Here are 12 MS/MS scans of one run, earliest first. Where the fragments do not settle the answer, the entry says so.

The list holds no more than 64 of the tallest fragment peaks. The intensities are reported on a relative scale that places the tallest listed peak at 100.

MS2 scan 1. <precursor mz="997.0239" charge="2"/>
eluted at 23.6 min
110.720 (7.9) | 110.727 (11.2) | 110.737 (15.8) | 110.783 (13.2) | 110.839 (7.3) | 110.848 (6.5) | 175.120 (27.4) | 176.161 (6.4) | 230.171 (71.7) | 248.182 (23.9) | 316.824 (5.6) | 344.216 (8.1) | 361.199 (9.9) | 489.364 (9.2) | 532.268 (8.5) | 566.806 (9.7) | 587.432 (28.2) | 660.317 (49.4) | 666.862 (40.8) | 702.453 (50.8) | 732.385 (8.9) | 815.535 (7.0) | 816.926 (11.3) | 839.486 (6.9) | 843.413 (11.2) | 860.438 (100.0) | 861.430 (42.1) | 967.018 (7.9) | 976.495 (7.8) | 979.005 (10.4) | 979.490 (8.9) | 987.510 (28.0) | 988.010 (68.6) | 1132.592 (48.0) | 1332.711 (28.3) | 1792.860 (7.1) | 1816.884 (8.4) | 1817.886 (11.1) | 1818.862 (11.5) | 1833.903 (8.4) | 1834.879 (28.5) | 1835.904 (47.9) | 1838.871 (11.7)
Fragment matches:
175.120 y1
230.171 tag ion
344.216 b1
361.199 y2
532.268 y4
566.806 b6²⁺
660.317 b4
666.862 y9²⁺
732.385 y6
843.413 y7-NH3
860.438 y7
987.510 precursor-H2O²⁺
988.010 precursor-NH3²⁺
1132.592 b6
1332.711 y9
1817.886 b12
Sequence: (tmt)-NNSDK(tmt)DQSLGNWR at M+1
P(correct): 99%

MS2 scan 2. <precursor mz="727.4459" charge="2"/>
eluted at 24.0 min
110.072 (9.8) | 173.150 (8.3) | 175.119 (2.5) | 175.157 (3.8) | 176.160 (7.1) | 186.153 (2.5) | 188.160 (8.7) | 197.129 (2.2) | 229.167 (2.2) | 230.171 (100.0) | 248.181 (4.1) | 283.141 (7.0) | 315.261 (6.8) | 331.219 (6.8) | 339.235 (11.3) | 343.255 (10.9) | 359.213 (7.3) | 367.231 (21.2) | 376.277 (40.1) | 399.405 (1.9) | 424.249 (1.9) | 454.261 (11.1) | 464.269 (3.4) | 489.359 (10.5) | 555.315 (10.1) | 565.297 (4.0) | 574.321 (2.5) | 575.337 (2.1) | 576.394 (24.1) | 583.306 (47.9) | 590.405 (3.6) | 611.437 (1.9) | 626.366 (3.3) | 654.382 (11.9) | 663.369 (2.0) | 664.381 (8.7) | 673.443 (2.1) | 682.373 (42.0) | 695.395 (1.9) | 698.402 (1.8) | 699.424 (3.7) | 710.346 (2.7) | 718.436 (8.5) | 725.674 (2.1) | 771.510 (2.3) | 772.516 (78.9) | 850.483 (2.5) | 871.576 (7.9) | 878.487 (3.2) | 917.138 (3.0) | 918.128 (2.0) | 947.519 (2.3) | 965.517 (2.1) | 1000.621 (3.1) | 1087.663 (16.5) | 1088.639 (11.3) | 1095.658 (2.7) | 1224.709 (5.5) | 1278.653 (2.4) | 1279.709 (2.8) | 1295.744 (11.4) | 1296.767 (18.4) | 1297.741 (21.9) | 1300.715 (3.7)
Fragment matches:
110.072 imm(H)
197.129 int. VP
230.171 tag ion
339.235 a1
367.231 b1
376.277 y1
454.261 b2
489.359 y2
555.315 a3
565.297 b3-H2O
576.394 y3
583.306 b3
654.382 a4
682.373 b4
718.436 precursor-H2O²⁺
772.516 y5
871.576 y6
878.487 b6
947.519 b7-H2O
965.517 b7
1000.621 y7
1087.663 y8
Sequence: (tmt)-HSEVPVSLK(tmt)
P(correct): 99%

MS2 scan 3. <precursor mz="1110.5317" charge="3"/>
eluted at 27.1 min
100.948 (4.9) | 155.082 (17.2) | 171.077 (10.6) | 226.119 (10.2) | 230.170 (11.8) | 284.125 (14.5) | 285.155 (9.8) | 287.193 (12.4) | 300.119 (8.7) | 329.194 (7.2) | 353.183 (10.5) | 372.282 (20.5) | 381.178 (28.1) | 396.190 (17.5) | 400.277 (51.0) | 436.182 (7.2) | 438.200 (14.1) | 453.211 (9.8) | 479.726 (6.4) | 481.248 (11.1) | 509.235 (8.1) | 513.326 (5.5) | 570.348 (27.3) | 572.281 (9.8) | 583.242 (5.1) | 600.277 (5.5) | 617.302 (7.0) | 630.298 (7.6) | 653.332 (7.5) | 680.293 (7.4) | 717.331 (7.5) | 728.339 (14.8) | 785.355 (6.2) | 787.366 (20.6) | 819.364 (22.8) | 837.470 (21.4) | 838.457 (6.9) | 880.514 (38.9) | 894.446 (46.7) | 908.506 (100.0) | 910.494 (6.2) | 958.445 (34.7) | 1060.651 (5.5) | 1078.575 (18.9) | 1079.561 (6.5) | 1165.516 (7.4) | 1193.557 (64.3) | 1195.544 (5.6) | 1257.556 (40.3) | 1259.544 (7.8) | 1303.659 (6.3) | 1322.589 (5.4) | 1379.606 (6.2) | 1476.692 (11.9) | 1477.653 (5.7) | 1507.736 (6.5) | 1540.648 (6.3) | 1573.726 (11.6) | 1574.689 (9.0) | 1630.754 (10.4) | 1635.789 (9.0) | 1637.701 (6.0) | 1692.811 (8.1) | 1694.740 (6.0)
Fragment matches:
155.082 int. GP
171.077 int. P(ox)G
226.119 int. PQ
230.170 tag ion
284.125 int. PGE
287.193 b1
300.119 int. GEP(ox)
329.194 y3
372.282 a2
381.178 int. P(ox)GPP(ox)
396.190 int. P(ox)GPQ
400.277 b2
438.200 int. P(ox)GPP(ox)G
453.211 int. P(ox)GPQG
479.726 y10²⁺
509.235 int. P(ox)GPP(ox)GA
513.326 b3
570.348 b4
600.277 int. P(ox)GPQGF
630.298 y6
717.331 y7
787.366 y17-CH4SO²⁺
819.364 y17²⁺
837.470 b7
880.514 a8
894.446 y10-CH4SO
908.506 b8
958.445 y10
1078.575 b10
1193.557 y13-CH4SO
1257.556 y13
1540.648 y16
1573.726 y17-CH4SO
1630.754 y18-CH4SO
1637.701 y17
1694.740 y18
Sequence: (tmt)-GLP(ox)GPP(ox)GAP(ox)GPQGFQGPPGEP(ox)GEP(ox)GASGPM(ox)GPR
P(correct): 60%
Other contenders: (tmt)-GLP(ox)GPP(ox)GAP(ox)GPQGFQGPPGEP(ox)GEP(ox)GASGP(ox)MGPR (prob. 10%)

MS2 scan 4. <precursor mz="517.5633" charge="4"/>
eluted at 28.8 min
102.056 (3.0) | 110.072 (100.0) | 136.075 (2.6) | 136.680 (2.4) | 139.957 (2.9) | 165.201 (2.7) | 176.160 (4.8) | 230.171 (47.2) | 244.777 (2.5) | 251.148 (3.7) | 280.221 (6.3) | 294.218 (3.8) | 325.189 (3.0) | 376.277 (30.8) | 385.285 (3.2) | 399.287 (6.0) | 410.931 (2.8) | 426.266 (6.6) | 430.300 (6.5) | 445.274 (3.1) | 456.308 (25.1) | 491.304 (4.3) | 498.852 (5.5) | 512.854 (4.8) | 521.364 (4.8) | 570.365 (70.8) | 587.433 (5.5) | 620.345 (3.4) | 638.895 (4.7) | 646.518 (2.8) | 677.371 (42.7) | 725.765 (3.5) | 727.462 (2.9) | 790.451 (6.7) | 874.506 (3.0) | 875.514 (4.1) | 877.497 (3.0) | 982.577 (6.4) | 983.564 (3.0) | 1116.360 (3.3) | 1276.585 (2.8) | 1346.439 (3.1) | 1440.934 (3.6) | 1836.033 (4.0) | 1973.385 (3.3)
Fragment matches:
102.056 imm(E)
110.072 imm(H)
230.171 tag ion
294.218 b1²⁺
325.189 int. PLN
376.277 y1
399.287 b3²⁺
426.266 b7³⁺
456.308 b4²⁺
491.304 y2
512.854 b5²⁺
570.365 b6²⁺
587.433 b1
620.345 y3
638.895 b7²⁺
677.371 y4
790.451 y5
Sequence: (tmt)-K(tmt)PLNIDHLGEDK(tmt) at M+1
P(correct): 99%

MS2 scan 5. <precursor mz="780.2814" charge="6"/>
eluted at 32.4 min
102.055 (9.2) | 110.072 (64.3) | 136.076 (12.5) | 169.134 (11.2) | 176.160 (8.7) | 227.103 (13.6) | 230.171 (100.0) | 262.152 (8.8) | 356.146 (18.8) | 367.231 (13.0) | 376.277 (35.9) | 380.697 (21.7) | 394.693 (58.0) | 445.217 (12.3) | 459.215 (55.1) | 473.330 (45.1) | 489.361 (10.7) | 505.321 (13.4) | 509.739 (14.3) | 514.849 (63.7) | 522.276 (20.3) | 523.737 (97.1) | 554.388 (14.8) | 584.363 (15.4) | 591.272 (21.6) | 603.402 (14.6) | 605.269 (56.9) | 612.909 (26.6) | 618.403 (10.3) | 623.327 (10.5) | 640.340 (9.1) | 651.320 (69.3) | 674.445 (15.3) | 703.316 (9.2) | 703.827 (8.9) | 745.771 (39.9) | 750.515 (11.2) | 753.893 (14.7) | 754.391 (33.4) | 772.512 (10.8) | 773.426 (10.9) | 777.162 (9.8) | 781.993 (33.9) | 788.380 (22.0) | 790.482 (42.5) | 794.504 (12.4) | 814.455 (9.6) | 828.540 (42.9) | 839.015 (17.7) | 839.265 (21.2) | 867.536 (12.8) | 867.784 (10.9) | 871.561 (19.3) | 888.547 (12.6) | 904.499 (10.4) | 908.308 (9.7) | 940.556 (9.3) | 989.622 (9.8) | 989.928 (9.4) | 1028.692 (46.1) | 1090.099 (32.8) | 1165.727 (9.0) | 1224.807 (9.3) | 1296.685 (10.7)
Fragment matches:
102.055 imm(E)
110.072 imm(H)
136.076 imm(Y)
227.103 int. EP
230.171 tag ion
356.146 int. EPE
376.277 y1
394.693 b4²⁺
459.215 b5²⁺
473.330 y2
514.849 y5²⁺
522.276 b2
523.737 b6²⁺
554.388 int. PVK(tmt)
584.363 int. PEK(tmt)
605.269 b7²⁺
612.909 y7²⁺
623.327 a3
651.320 b3
750.515 int. PVK(tmt)PV
777.162 y15³⁺
788.380 b4
790.482 y10²⁺
794.504 int. PEK(tmt)PI
888.547 y12²⁺
1028.692 y5
1224.807 y7
Sequence: (tmt)-YEEHEEYITEPEK(tmt)PIPVK(tmt)PVPEEPVPTK(tmt)PK(tmt) at M+2
P(correct): 90%

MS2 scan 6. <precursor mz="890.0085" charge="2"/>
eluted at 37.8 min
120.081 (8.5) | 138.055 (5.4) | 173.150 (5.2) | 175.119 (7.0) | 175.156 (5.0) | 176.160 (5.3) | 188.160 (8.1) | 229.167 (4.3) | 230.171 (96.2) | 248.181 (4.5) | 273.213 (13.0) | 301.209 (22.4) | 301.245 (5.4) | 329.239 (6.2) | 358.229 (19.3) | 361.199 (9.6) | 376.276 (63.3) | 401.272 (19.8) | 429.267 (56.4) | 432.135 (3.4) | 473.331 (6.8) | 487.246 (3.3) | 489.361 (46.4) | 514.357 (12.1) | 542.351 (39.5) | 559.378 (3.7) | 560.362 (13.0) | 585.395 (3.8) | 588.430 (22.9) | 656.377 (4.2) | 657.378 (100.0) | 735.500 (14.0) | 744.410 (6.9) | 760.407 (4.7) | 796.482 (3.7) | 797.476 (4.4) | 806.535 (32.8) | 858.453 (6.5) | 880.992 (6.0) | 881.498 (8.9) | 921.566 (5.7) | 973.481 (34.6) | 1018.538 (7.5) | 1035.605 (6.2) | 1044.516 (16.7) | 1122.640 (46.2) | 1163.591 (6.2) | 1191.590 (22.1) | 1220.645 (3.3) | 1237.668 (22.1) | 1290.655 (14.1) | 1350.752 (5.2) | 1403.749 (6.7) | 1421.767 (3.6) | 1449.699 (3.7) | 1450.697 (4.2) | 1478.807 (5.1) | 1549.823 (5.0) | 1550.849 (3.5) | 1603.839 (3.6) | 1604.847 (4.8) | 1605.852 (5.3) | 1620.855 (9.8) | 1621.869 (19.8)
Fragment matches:
120.081 imm(F)
230.171 tag ion
273.213 a1
301.209 b1
358.229 b2
376.276 y1
401.272 a3
429.267 b3
432.135 int. N(deam)SND
489.361 y2
514.357 a4
542.351 b4
588.430 y3
657.378 b5
735.500 y4
744.410 b6
806.535 y5
858.453 b7
881.498 precursor-NH3²⁺
921.566 y6
973.481 b8
1035.605 y7
1044.516 b9
1122.640 y8
1163.591 a10
1191.590 b10
1220.645 y9-NH3
1237.668 y9
1290.655 b11
1350.752 y10
1403.749 b12
1478.807 y12
Sequence: (tmt)-AGALN(deam)SNDAFVLK(tmt)
P(correct): 99%

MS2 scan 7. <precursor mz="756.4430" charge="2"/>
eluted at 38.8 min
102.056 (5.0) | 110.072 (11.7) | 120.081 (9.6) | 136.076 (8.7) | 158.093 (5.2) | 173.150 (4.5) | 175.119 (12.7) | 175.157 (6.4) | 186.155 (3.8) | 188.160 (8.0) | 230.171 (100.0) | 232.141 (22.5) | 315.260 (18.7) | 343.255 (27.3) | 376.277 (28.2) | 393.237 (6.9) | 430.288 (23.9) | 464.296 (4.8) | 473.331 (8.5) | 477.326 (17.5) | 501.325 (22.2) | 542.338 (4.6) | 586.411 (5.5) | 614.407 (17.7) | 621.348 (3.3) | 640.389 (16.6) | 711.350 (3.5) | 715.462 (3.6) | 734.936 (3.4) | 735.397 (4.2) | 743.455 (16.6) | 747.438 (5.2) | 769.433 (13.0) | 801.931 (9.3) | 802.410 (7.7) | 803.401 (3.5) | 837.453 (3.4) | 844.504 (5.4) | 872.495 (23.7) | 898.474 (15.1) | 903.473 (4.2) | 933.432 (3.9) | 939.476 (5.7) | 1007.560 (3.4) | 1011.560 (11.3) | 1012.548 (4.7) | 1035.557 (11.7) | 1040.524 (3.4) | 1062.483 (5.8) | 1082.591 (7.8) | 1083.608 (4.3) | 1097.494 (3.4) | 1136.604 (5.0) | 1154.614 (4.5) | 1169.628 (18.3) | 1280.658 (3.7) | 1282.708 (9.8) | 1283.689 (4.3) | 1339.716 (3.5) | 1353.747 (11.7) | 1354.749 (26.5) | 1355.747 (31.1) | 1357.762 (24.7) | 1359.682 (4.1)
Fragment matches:
102.056 imm(E)
136.076 imm(Y)
230.171 tag ion
315.260 a1
343.255 b1
376.277 y1
430.288 b2
473.331 a3
477.326 y2
501.325 b3
586.411 a4
614.407 b4
640.389 y3
715.462 a5
743.455 b5
747.438 precursor-H2O²⁺
769.433 y4
844.504 a6
872.495 b6
898.474 y5
1007.560 a7
1011.560 y6
1035.557 b7
1082.591 y7
1136.604 b8
1169.628 y8
Sequence: (tmt)-LSALEEYTK(tmt)
P(correct): 99%

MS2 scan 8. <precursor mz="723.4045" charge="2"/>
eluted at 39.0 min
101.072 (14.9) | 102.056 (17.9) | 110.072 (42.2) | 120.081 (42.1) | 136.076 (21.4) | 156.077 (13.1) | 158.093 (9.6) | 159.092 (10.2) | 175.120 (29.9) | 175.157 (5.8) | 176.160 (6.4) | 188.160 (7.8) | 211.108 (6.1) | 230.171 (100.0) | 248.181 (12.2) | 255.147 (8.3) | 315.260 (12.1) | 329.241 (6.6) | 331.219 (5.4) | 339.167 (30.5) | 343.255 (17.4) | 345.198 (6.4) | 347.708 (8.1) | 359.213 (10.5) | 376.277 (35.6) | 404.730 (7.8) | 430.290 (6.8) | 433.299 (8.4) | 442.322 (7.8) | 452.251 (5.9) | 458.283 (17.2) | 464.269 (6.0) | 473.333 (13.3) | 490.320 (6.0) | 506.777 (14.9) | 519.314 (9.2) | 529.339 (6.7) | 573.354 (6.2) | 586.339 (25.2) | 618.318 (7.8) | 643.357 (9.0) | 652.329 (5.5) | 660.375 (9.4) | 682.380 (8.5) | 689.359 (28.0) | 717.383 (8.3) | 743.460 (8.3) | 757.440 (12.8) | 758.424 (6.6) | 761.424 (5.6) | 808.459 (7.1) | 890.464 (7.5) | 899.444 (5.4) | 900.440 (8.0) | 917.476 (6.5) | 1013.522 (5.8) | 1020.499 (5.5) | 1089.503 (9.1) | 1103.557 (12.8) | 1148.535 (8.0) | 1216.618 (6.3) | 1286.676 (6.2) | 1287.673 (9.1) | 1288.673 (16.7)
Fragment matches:
102.056 imm(E)
158.093 y1-NH3
159.092 imm(W)
175.120 y1
230.171 tag ion
315.260 a1
343.255 b1
529.339 b2
689.359 y7
757.440 b4
899.444 y9-H2O
900.440 y9-NH3
917.476 y9
1103.557 y10
Sequence: (tmt)-IWIDGTGEGLR
P(correct): 60%

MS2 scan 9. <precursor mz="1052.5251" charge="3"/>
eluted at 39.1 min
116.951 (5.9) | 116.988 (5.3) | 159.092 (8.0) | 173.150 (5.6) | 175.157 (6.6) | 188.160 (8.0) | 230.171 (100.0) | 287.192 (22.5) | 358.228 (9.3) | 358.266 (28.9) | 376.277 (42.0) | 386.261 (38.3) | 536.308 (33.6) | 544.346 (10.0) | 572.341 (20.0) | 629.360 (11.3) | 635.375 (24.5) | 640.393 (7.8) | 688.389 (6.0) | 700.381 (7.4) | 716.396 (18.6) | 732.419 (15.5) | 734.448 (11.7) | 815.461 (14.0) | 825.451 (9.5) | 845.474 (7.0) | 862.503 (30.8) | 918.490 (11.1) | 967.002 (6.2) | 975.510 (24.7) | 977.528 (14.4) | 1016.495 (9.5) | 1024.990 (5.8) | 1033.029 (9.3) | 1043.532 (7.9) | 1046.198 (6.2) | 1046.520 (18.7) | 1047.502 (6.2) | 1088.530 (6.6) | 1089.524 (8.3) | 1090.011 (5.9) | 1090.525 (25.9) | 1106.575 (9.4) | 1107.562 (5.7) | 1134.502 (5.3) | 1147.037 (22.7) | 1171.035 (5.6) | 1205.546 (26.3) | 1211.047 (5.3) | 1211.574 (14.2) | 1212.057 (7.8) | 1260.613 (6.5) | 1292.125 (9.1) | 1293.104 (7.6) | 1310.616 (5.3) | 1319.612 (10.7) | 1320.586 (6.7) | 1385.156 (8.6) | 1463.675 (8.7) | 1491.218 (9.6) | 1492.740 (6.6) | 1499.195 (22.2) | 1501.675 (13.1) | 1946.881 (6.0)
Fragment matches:
159.092 imm(W)
230.171 tag ion
287.192 b1
358.266 a2
376.277 y1
386.261 b2
536.308 y2
544.346 a3
572.341 b3
629.360 b4
635.375 y3
716.396 b5
732.419 y8²⁺
734.448 y4
815.461 b6
825.451 y10²⁺
845.474 y5-NH3
862.503 y5
918.490 y11²⁺
967.002 y12-NH3²⁺
977.528 y6
1016.495 b14-NH3²⁺
1024.990 b14²⁺
1033.029 y13²⁺
1046.198 precursor-H2O³⁺
1046.520 precursor-NH3³⁺
1089.524 b15²⁺
1090.525 b8
1106.575 y7
1147.037 b16²⁺
1205.546 b9
1211.574 y16-NH3²⁺
1260.613 b18²⁺
1292.125 y18²⁺
1385.156 y19²⁺
Sequence: (tmt)-GVWGSVC(cam)DDNWGEK(tmt)EDQVVC(cam)K(tmt) at M+1
P(correct): 99%

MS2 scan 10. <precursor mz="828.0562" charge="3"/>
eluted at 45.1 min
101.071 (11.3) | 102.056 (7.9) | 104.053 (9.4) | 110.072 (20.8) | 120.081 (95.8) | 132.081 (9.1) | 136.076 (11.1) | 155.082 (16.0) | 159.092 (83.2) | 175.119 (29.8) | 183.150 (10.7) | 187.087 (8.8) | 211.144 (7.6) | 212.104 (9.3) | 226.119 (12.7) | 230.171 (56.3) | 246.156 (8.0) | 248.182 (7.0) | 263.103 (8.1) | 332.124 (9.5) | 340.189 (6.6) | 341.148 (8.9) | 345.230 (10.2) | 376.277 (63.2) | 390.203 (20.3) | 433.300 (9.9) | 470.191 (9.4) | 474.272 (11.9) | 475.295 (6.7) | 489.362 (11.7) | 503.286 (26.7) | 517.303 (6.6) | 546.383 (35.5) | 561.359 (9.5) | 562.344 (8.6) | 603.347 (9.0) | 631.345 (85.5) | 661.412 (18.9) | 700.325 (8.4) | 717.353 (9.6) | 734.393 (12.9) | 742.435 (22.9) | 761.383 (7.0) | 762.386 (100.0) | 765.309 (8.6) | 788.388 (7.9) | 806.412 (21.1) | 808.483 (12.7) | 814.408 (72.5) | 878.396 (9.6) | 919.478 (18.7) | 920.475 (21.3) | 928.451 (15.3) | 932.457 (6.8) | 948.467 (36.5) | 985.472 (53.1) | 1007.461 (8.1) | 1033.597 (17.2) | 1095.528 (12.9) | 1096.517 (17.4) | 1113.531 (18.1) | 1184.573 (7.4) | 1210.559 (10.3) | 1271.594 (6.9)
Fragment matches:
101.071 imm(Q)
102.056 imm(E)
104.053 imm(M)
120.081 imm(F)
159.092 imm(W)
175.119 y1
212.104 int. NP
230.171 tag ion
246.156 y2
263.103 int. FD
341.148 int. PNE
345.230 y3
390.203 b1
470.191 int. PNEE
474.272 y4
475.295 a2
503.286 b2
603.347 a3
631.345 b3
700.325 y6-NH3
717.353 y6
734.393 a4
762.386 b4
814.408 y7
920.475 a5
928.451 y8
948.467 b5
985.472 y9
1095.528 b6
1113.531 y10
1184.573 y11
1210.559 b7
1271.594 y12
Sequence: (tmt)-C(cam)IQMWFDSAQGNPNEEVAR at M+1
P(correct): 99%

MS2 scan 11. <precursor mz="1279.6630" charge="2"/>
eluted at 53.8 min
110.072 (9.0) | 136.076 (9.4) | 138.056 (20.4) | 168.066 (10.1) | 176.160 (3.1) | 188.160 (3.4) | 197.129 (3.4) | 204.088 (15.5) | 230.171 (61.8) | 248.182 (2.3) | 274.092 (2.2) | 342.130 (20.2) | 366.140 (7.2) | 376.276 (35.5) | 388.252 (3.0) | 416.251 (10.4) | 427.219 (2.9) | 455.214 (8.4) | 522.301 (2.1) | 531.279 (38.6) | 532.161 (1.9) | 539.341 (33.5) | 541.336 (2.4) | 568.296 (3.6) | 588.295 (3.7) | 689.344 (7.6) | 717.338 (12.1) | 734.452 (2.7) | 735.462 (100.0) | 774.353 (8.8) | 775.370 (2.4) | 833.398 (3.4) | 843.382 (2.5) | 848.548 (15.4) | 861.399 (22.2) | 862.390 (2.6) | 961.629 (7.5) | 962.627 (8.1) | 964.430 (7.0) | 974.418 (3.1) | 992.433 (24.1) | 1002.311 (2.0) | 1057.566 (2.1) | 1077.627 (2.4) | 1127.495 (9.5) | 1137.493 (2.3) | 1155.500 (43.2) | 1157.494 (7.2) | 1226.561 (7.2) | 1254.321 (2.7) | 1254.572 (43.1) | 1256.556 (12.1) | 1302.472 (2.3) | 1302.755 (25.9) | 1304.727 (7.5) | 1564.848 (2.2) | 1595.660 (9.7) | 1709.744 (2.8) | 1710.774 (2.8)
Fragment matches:
136.076 imm(Y)
197.129 int. VP
230.171 tag ion
342.130 int. PED
376.276 y1
388.252 a1
416.251 b1
455.214 int. PEDL
531.279 b2
539.341 y2
568.296 int. PEDLL
588.295 b3
689.344 a4
717.338 b4
735.462 y4
774.353 b5
833.398 a6
843.382 b6-H2O
848.548 y5
861.399 b6
961.629 y6
962.627 y6 isotope
974.418 b7-H2O
992.433 b7
1137.493 b8-H2O
1155.500 b8
1254.572 b9
1302.755 y9
Sequence: (tmt)-WDGEGSMYVPEDLLPVYK(tmt) at M+2
P(correct): 99%

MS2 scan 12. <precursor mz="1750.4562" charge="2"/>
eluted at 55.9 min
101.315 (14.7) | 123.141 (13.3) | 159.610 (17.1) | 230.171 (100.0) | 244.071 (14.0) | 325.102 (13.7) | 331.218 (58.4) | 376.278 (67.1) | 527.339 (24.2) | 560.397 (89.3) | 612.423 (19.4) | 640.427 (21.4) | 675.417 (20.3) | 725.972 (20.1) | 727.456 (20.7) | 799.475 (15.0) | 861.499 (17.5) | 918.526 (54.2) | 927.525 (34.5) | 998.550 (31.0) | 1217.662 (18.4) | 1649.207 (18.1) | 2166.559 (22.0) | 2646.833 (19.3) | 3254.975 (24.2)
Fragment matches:
230.171 tag ion
331.218 b1
376.278 y1
527.339 b3
560.397 y3
640.427 b4
675.417 y4
727.456 b5
861.499 y5
918.526 y6
927.525 b7
1217.662 y9
Sequence: (tmt)-TPVLSAEASTGETPNLGEVVVAEVGWDALK(tmt) at M+2
P(correct): 90%

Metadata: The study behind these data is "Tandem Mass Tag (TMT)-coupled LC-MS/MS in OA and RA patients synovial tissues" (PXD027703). The sample is from Homo sapiens. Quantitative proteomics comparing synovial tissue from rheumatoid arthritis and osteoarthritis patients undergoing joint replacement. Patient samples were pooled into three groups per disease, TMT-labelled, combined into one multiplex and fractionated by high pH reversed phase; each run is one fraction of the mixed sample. Sample conditions: run type: fraction series; material: synovial tissue; mixed groups: rheumatoid arthritis pools and osteoarthritis pools; extract: high pH reversed-phase peptide fraction. Enzyme: trypsin. Instrument: Q Exactive; fragmentation: HCD.